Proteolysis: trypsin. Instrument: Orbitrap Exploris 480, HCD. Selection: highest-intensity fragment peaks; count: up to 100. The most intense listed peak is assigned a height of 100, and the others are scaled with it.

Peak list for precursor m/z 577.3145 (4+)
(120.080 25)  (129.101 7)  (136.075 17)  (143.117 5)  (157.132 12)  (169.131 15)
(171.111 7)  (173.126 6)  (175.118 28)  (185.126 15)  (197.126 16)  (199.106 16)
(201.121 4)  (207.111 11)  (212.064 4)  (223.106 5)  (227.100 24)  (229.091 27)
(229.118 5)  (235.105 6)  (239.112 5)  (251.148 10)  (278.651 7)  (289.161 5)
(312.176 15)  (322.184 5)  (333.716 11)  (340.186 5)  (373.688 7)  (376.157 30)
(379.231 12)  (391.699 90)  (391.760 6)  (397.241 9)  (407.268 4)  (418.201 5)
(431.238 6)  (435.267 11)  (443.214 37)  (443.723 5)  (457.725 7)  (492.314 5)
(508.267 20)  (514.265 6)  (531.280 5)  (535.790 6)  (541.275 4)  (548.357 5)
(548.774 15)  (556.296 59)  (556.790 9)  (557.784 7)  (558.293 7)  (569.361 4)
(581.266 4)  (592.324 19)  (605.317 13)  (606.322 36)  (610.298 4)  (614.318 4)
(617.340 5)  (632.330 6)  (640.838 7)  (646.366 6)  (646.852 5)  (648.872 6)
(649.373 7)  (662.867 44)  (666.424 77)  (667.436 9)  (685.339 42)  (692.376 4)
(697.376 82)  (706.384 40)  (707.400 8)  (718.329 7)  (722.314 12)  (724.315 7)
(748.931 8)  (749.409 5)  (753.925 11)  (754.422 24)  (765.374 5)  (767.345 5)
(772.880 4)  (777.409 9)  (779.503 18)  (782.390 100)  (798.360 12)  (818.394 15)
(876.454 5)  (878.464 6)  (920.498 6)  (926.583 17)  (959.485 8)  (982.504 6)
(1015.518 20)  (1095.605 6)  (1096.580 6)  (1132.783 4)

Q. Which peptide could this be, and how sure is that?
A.
1. IAIHLNDTHPVLSIPELMHR - 99%

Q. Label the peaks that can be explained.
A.
m/z 782.390: y6
m/z 391.699: y6++
m/z 697.376: b13-H2O++
m/z 556.296: y4
m/z 662.867: b12++
m/z 685.339: y5
m/z 706.384: b13++
m/z 443.214: y3
m/z 606.322: b11++
m/z 175.118: y1
m/z 227.100: internal PE
m/z 754.422: b14-NH3++
m/z 508.267: b9++
m/z 1015.518: b9
m/z 199.106: internal PE-CO
m/z 197.126: internal PV
m/z 169.131: internal PV-CO
m/z 312.176: y2
m/z 185.126: b2
m/z 157.132: a2
m/z 753.925: b14-H2O++
m/z 435.267: b4
m/z 251.148: internal IH
m/z 777.409: b7
m/z 556.790: b10++
m/z 397.241: internal PVLS
m/z 278.651: y4++
m/z 878.464: b8
m/z 982.504: y8
m/z 646.366: y11++
m/z 431.238: y11+++
m/z 1095.605: y9
m/z 173.126: internal LS-CO
m/z 340.186: internal IPE
m/z 531.280: y18++++
m/z 765.374: y6-NH3
m/z 322.184: internal AIH
m/z 239.112: internal TH
m/z 548.357: b5
m/z 229.118: y5+++
m/z 201.121: internal LS